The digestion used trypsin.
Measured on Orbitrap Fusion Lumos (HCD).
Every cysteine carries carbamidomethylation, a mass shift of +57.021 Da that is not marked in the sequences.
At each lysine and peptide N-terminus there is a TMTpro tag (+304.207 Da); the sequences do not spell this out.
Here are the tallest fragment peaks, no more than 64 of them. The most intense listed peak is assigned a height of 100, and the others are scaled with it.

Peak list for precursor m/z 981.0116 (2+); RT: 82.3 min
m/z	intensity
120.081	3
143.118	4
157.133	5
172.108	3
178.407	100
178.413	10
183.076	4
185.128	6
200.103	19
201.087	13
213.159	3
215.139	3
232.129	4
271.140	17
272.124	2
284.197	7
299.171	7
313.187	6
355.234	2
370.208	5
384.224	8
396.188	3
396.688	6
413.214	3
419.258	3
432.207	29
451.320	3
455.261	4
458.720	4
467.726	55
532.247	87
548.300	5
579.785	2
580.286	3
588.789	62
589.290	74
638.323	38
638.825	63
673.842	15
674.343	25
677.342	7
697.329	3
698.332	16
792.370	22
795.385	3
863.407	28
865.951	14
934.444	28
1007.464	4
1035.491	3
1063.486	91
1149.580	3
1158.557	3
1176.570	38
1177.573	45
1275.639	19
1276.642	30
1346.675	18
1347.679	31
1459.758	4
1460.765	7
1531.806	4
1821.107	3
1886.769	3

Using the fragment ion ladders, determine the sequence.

Precursor (2+) at m/z 981.0116: neutral mass 1960.009 Da.

b-ion ladder, read starting at the N-terminus, from a single proton (1.007):
b1 419.258: +418.251 = N with the terminal +304.21
b2 548.300: +129.042 = E
b3 677.342: +129.042 = E
b4 792.370: +115.028 = D
b5 863.407: +71.037 = A
b6 934.444: +71.037 = A
b7 1063.486: +129.042 = E
b8 1176.570: +113.084 = L/I
b9 1275.639: +99.069 = V
b10 1346.675: +71.036 = A
b11 1459.758: +113.083 = L/I
The gap from the last b ion to the whole peptide (MH+, less water) is 483.25, which corresponds to a stretch of undetermined residues

Putting the steps together: NEEDAAELVAL[483.25]. This is not a full sequence. L is written for L/I.

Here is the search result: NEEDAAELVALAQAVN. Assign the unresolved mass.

483.25 Da is AQAVN, whose residues add up to 483.244.
Total: 1960.007 Da calculated, 1960.009 Da from the precursor.

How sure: 0.99
Fragment ions:
| m/z | ion |
|---|---|
| 232.129 | y2 |
| 419.258 | b1 |
| 548.300 | b2 |
| 677.342 | b3 |
| 792.370 | b4 |
| 863.407 | b5 |
| 934.444 | b6 |
| 1063.486 | b7 |
| 1176.570 | b8 |
| 1275.639 | b9 |
| 1346.675 | b10 |
| 1459.758 | b11 |
| 413.214 | y4-18 |
| 1158.557 | b8-18 |
| 1035.491 | a7 |
| 271.140 | internal AQA |
| 272.124 | internal AAE |
| 284.197 | internal LVA |
| 299.171 | internal QAV |
| 313.187 | internal LAQ |
| 355.234 | internal VALA |
| 370.208 | internal AQAV |
| 384.224 | internal ALAQ |
| 1177.573 | b8+i |